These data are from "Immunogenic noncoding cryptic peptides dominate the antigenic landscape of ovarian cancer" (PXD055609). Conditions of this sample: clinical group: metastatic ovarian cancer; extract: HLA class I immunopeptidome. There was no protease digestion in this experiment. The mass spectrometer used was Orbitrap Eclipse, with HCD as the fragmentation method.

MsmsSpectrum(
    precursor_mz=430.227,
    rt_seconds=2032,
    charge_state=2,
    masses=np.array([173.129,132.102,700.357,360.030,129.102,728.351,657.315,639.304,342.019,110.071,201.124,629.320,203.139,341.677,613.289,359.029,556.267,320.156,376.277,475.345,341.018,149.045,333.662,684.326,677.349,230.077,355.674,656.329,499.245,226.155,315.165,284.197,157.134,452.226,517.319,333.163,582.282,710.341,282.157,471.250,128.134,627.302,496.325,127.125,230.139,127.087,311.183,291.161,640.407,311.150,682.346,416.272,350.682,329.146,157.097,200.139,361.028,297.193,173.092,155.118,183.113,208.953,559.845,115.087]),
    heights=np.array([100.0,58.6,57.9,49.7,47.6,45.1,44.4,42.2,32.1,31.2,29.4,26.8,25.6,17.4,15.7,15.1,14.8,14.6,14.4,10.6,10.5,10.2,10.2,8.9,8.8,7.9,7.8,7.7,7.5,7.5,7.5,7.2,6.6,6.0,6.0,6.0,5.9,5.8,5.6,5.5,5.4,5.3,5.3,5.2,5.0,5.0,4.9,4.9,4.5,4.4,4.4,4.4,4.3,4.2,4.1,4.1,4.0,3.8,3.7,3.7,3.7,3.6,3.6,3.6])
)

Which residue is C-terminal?
L/I (leucine or isoleucine).

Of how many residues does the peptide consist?
9 amino acid residues.

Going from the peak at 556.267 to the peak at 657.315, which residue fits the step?
Difference 101.048, in line with threonine (T) (residue mass 101.048).

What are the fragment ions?
y1+ at 132.102, a8+ at 700.357, b8+ at 728.351, b7+ at 657.315, b7-H2O+ at 639.304, a7+ at 629.320, y2+ at 203.139, b6+ at 556.267, b7-H2O++ at 320.156, b8-H2O++ at 355.674, b5+ at 499.245, b8-H2O+ at 710.341, a5+ at 471.250, a2+ at 127.087, b3+ at 311.183

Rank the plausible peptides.
GPRGMGTAL, 99%